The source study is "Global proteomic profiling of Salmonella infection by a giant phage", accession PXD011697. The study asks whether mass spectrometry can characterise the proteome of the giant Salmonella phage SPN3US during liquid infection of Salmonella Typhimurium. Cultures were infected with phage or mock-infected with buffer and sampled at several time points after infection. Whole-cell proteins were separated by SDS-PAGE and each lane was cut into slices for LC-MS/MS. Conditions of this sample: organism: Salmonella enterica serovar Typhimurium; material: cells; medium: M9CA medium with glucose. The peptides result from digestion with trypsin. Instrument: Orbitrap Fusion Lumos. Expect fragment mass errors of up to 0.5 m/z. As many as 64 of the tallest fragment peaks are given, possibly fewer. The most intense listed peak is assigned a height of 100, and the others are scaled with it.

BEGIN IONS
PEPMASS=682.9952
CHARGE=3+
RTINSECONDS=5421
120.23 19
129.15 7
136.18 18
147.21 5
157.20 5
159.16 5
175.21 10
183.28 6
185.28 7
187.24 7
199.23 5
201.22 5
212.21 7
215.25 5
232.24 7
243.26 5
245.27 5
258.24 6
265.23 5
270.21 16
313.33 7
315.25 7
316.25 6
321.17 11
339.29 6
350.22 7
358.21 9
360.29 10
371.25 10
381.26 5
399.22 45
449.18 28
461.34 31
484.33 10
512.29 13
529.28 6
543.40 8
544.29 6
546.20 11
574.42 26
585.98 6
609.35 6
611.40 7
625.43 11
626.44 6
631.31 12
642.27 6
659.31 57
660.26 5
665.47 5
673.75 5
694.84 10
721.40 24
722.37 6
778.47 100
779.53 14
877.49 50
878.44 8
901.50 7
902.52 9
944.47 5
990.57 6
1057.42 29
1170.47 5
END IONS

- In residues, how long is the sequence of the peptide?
  18 amino acid residues.

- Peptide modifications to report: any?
  Yes, it is modified: carbamidomethylation on C1 and carbamidomethylation on C2.

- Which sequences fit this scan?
  C[Carbamidomethyl]C[Carbamidomethyl]QPIPGDEIVGFITQGR (0.99)

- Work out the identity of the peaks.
  120.23 (immonium F); 157.20 (y1-18); 175.21 (y1); 215.25 (y2-17); 232.24 (y2); 321.17 (b2); 360.29 (y3); 449.18 (b3); 461.34 (y4); 546.20 (b4); 574.42 (y5); 585.98 (b10^2); 631.31 (a5); 642.27 (b5-17); 659.31 (b5); 660.26 (b5 isotope); 694.84 (y13^2); 721.40 (y6); 722.37 (y6 isotope); 778.47 (y7); 779.53 (y7 isotope); 877.49 (y8); 878.44 (y8 isotope); 990.57 (y9); 1057.42 (b9); 1170.47 (b10)

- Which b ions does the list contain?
  b2, b3, b4, b5, b9 and b10.

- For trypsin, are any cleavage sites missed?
  No.